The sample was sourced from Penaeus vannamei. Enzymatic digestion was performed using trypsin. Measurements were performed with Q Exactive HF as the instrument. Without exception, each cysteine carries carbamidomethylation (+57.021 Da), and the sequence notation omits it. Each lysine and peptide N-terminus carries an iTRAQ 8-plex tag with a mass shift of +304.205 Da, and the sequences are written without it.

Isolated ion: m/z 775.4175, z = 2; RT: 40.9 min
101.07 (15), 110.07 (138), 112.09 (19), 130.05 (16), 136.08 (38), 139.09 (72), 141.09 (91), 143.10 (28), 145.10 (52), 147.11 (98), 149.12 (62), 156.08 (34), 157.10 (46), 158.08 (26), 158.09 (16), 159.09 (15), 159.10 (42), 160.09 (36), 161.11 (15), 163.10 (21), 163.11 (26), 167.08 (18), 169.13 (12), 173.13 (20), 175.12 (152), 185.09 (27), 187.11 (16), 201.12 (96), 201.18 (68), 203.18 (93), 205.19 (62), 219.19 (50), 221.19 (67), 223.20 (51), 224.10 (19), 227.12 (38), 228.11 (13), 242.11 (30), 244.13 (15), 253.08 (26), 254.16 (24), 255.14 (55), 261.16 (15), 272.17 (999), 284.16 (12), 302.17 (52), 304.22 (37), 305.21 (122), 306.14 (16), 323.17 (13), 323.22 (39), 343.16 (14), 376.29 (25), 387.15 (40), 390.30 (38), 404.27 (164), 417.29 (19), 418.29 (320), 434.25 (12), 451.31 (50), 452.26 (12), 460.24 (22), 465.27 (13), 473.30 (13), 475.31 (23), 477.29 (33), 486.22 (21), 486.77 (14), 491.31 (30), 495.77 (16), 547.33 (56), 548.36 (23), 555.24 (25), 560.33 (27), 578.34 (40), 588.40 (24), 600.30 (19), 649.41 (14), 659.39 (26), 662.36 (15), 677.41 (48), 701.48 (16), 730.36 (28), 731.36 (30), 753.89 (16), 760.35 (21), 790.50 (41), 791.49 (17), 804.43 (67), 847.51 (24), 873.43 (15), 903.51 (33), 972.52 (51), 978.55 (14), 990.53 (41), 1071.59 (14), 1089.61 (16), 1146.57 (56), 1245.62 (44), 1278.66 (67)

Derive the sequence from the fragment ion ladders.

The uncharged mass of the precursor at m/z 775.4175 (2+) is 1548.820 Da.

y series (read from the C-terminus; start 19.018, water plus a proton):
y1 175.12: +156.10 = R
y2 272.17: +97.05 = P
y(n) 760.35: +488.18 = an unassigned stretch
y(n) 873.43: +113.08 = L/I
y(n) 1146.57: +273.14 = an unassigned stretch
Difference between MH+ and the last y ion: 403.26 = V with the terminal +304.21

Series: b; read from: N-terminus; start: a proton (1.007):
b1 404.27: +403.26 = V with the terminal +304.21
b2 491.31: +87.04 = S
b3 578.34: +87.03 = S
b4 677.41: +99.07 = V
b5 790.50: +113.09 = L/I
b6 847.51: +57.01 = G
b7 978.55: +131.04 = M
b(n) 1278.66: +300.11 = a gap that fits H + Y, or N + W (order open)
The whole peptide (MH+ - H2O) lies 253.16 above the last b ion, matching a gap that fits P + R (order open)

What the steps support is VSSVLGM[gap 300.11]PR; they leave the rest open. Leu and Ile weigh the same, so both are written L.

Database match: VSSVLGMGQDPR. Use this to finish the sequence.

GQD accounts for the 300.11 gap (calc. 300.107).
Whole peptide: calculated 1548.824 Da, measured 1548.820.

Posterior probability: 0.99
Peak identities: 101.07 imm(Q), 112.09 imm(R-NH3), 158.09 y1-NH3, 175.12 y1, 254.16 y2-H2O, 255.14 y2-NH3, 272.17 y2, 343.16 y6-H2O(2+), 376.29 a1, 404.27 b1, 473.30 b2-H2O, 491.31 b2, 560.33 b3-H2O, 578.34 b3, 659.39 b4-H2O, 677.41 b4, 760.35 y7, 790.50 b5, 847.51 b6, 873.43 y8, 978.55 b7, 1146.57 y11, 1278.66 b10